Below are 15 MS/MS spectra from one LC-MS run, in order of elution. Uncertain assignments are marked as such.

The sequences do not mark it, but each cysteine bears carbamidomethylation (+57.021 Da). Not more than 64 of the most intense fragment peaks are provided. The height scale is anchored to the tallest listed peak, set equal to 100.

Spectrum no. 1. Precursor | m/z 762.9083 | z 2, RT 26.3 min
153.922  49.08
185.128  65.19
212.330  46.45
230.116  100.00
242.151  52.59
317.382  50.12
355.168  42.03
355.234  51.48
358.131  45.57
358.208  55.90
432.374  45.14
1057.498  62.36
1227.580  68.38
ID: LALGINENNEVKPN 90%
Theoretical neutral mass: 1523.7944 Da
Precursor mass error: +5.0 ppm
Matched intensity: 62%
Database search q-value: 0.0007
Peptide ends: one end was not made by the enzyme
Residues whose order the peaks leave open: L1-A2, N6-V11, P13-N14
Peak labels: b2 (185.128), y2 (230.116), ALG internal (242.151), b4 (355.234), y3 (358.208), y9 (1057.498), y11 (1227.580)

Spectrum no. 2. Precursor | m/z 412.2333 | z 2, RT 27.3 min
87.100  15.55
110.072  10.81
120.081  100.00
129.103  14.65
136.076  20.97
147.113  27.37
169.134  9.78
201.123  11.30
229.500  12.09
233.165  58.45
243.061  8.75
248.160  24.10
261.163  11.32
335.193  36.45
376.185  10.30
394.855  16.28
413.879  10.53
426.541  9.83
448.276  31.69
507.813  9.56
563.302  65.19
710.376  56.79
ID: LFDLSTK 99%
Theoretical neutral mass: 822.4487 Da
Precursor mass error: +4.0 ppm
Matched intensity: 78%
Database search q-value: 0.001
Residues whose order the peaks leave open: none
Peak labels: immonium F (120.081), y1-H2O (129.103), y1 (147.113), LS internal (201.123), a2 (233.165), y2 (248.160), b2 (261.163), y3 (335.193), b3 (376.185), y4 (448.276), y5 (563.302), y6 (710.376)

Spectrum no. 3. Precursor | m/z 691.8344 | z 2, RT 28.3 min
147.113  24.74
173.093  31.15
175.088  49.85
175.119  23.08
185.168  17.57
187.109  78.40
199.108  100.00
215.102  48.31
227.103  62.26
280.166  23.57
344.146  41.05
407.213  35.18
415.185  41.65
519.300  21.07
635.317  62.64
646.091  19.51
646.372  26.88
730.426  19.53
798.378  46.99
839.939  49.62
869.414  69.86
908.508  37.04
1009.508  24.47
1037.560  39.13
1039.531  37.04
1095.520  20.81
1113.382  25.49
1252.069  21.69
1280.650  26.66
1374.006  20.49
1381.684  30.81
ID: DVEAVAYPSFER 99%
Theoretical neutral mass: 1381.6514 Da
Precursor mass error: +2.1 ppm
Matched intensity: 38%
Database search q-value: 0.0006
Peptide ends: one end was not made by the enzyme
Residues whose order the peaks leave open: D1-V2, P8-E11
Peak labels: y1 (175.119), a2 (187.109), b2 (215.102), b3 (344.146), b4 (415.185), y5 (635.317), y6 (798.378), y7 (869.414), y9 (1039.531)

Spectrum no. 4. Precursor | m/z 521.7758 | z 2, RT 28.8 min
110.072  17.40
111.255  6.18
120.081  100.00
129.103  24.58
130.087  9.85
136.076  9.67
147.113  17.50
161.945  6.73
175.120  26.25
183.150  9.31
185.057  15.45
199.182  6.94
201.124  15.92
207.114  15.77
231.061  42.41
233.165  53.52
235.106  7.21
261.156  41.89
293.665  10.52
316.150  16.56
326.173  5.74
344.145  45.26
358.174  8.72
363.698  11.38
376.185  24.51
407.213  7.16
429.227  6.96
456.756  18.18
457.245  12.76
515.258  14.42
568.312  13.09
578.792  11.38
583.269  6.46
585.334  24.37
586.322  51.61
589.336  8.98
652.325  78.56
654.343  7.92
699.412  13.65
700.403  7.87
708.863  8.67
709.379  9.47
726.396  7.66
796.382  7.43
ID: DDLLPLN(deam)NK 95%
Theoretical neutral mass: 1041.5342 Da
Precursor mass error: +2.7 ppm
Matched intensity: 36%
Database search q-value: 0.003
Residues whose order the peaks leave open: P5-L6
Peak labels: y1-H2O (129.103), y1-NH3 (130.087), y1 (147.113), b2 (231.061), y2 (261.156), y5++ (293.665), a3 (316.150), PLN(deam) internal (326.173), b3 (344.145), y3-H2O (358.174), y3 (376.185), y5 (586.322), y6 (699.412)

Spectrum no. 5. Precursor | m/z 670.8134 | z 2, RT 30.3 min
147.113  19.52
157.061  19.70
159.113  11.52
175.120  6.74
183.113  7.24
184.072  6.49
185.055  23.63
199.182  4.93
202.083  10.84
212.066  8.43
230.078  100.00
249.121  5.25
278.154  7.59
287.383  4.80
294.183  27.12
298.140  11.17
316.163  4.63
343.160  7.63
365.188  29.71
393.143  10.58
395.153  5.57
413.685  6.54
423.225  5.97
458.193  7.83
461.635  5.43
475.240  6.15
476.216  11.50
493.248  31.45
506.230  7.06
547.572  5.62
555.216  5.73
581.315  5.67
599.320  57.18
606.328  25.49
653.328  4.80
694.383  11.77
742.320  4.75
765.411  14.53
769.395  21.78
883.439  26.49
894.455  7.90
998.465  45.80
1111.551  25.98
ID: N(deam)NLDNYIQSMK 55%; alternatively NN(deam)LDNYIQSMK 40%
These differ only in where the modification sits.
Peak labels, assuming the first: y1 (147.113), a2 (202.083), b2-H2O (212.066), b2 (230.078), y2 (278.154), b3 (343.160), y3 (365.188), DNY internal (393.143), b4 (458.193), y4-H2O (475.240), y4-NH3 (476.216), y4 (493.248), LDNY internal (506.230), y5 (606.328), y6 (769.395), y7 (883.439), y8 (998.465), y9 (1111.551)

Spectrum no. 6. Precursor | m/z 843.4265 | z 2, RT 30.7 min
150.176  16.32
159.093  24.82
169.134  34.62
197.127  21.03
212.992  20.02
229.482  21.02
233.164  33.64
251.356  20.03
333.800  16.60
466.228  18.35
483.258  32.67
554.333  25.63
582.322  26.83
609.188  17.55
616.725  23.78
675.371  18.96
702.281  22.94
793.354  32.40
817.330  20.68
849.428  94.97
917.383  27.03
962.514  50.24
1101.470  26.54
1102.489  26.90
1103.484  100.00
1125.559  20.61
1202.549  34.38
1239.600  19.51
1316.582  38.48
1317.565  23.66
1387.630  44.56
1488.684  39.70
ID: IFGENYISSGGLEATK 90%
Theoretical neutral mass: 1684.8308 Da
Precursor mass error: +4.5 ppm
Matched intensity: 24%
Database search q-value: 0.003
Peptide ends: one end was not made by the enzyme
Residues whose order the peaks leave open: I1-E4, G10-K16
Peak labels: a2 (233.164), y7 (675.371), y9 (849.428), y10 (962.514), y11 (1125.559), y12 (1239.600)

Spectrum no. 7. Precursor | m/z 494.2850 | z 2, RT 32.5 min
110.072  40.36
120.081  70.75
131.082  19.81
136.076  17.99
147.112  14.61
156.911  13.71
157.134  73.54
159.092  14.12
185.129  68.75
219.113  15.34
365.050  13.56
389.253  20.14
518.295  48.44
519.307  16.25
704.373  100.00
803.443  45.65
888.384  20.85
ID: ALVWELTR 99%
Theoretical neutral mass: 986.5549 Da
Precursor mass error: +0.5 ppm
Matched intensity: 60%
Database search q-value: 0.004
Peptide ends: one end was not made by the enzyme
Residues whose order the peaks leave open: A1-L2, L6-R8
Peak labels: a2 (157.134), immonium W (159.092), b2 (185.129), y3 (389.253), y4 (518.295), y5 (704.373), y6 (803.443)

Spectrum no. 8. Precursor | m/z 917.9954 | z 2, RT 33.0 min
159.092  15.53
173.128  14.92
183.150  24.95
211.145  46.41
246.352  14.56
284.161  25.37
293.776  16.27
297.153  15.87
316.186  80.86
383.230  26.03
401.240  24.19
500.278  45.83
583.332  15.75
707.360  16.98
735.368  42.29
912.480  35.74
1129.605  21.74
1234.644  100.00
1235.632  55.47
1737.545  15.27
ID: VTTVVTPPQPDVTPSPLS 90%
Theoretical neutral mass: 1833.9724 Da
Precursor mass error: +2.1 ppm
Matched intensity: 65%
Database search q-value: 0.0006
Peptide ends: one end was not made by the enzyme
Residues whose order the peaks leave open: V1-V4, V5-Q9, P10-V12, P14-S15, P16-S18
Peak labels: a2 (173.128), PL-CO internal (183.150), PL internal (211.145), b3-H2O (284.161), y3 (316.186), b4-H2O (383.230), b4 (401.240), y5 (500.278), y9 (912.480), b12 (1234.644)

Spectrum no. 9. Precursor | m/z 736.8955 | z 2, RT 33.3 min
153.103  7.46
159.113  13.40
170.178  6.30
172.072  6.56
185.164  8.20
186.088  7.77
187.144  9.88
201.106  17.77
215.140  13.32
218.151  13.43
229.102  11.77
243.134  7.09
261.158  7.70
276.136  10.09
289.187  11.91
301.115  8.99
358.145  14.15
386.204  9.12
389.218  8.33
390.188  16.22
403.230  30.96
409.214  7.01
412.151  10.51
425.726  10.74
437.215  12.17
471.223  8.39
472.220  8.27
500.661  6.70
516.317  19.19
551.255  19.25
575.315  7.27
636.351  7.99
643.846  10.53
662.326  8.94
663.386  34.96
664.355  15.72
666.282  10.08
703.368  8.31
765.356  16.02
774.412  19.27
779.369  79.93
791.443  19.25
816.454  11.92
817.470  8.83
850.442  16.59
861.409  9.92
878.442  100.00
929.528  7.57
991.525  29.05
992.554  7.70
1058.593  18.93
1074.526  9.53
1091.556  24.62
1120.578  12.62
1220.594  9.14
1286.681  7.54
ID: SVPMELLQSVQNK 90%
Theoretical neutral mass: 1471.7705 Da
Precursor mass error: +4.1 ppm
Matched intensity: 12%
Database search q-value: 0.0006
Peptide ends: one end was not made by the enzyme
Residues whose order the peaks leave open: S1-V2, P3-M4, S9-V10, N12-K13
Peak labels: a2 (159.113), y2 (261.158), y3 (389.218), y5 (575.315), y11++ (643.846), y6 (703.368), y7 (816.454), y8 (929.528), y9 (1058.593), y11 (1286.681)

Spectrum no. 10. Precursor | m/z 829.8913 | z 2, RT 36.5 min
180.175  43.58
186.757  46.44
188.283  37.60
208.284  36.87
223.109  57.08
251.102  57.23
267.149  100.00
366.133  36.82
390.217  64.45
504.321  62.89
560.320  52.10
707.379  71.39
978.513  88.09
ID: YSESDVDGVFGLGWK 90%
Theoretical neutral mass: 1657.7624 Da
Precursor mass error: +3.4 ppm
Matched intensity: 52%
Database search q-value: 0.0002
Peptide ends: one end was not made by the enzyme
Residues whose order the peaks leave open: Y1-S2, E3-V6, D7-V9, G11-L12, G13-K15
Peak labels: a2 (223.109), b2 (251.102), y3 (390.217), y5 (560.320), y6 (707.379), y9 (978.513)

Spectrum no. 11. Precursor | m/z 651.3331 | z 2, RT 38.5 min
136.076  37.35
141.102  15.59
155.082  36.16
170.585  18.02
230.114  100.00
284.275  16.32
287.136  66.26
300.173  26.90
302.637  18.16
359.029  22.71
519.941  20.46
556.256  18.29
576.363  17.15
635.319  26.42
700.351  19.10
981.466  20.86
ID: IWAFGPETIGPN 75%
Peak labels: GP internal (155.082), y2 (230.114), y3 (287.136), b2 (300.173)

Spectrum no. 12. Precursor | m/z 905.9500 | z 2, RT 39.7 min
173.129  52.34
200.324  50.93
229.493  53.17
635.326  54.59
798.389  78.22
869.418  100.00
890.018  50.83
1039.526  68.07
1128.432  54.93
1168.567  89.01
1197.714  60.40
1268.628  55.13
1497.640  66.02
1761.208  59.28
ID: SLIDDVEAVAYPSFER 90%
Theoretical neutral mass: 1809.8785 Da
Precursor mass error: +3.8 ppm
Matched intensity: 50%
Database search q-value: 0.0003
Peptide ends: one end was not made by the enzyme
Residues whose order the peaks leave open: S1-V6, A8-V9, P12-R16
Peak labels: a2 (173.129), y5 (635.326), y6 (798.389), y7 (869.418), y9 (1039.526), y10 (1168.567)

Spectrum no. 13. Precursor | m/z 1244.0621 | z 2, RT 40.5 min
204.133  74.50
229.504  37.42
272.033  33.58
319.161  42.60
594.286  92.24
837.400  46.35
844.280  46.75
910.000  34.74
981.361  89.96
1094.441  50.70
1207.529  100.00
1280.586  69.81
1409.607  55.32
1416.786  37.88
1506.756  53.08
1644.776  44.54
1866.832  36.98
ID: CPSCEN(-nh3)LHLISDQLGWFQDGK 35%
Peak labels: y2 (204.133), y3 (319.161), y5 (594.286), y7 (837.400), b7 (844.280), b8 (981.361), b9 (1094.441), b10 (1207.529), y11 (1280.586), b12 (1409.607), y13 (1506.756)

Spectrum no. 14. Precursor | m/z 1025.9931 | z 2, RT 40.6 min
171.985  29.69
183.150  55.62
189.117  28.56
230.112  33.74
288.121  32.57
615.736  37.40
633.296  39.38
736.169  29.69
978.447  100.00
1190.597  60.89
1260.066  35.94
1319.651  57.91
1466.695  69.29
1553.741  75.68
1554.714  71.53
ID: TGEPLSFELVEELDETSR 90%
Theoretical neutral mass: 2049.9742 Da
Precursor mass error: -1.3 ppm
Matched intensity: 52%
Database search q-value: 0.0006
Peptide ends: one end was not made by the enzyme
Residues whose order the peaks leave open: T1-E3, P4-L5, L9-V10, E11-R18
Peak labels: b3 (288.121), y8 (978.447), y10 (1190.597), y11 (1319.651), y12 (1466.695), y13 (1553.741)

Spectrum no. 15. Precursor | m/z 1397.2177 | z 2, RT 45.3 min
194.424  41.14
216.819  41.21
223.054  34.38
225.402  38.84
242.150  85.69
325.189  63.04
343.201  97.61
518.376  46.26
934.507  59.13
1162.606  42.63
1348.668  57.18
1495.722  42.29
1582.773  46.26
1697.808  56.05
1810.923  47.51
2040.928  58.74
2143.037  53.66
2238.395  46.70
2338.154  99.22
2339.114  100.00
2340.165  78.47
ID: LQTLPVTTEIDSFADIDYSLVEAPR 90%
Theoretical neutral mass: 2792.4120 Da
Precursor mass error: +3.2 ppm
Matched intensity: 53%
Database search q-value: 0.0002
Peptide ends: one end was not made by the enzyme
Residues whose order the peaks leave open: L1-Q2, P5-I10, A14-D15, I16-D17, Y18-R25
Peak labels: b2 (242.150), b3-H2O (325.189), b3 (343.201), y8 (934.507), y10 (1162.606), y12 (1348.668), y13 (1495.722), y14 (1582.773), y15 (1697.808), y21 (2338.154)

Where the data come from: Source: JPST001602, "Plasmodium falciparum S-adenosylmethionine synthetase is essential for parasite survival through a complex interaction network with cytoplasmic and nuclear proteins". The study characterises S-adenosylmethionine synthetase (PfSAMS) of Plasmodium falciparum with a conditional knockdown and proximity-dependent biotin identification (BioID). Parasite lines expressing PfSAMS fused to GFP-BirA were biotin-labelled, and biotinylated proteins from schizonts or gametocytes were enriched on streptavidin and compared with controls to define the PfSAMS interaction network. The sample: organism: Plasmodium falciparum; strain: NF54; extract: streptavidin pull-down of biotinylated proteins; method: nanoLC-MS/MS Orbitrap Exploris 480 DDA positive mode. The protein sample was treated with trypsin for digestion. Fragmentation method: HCD.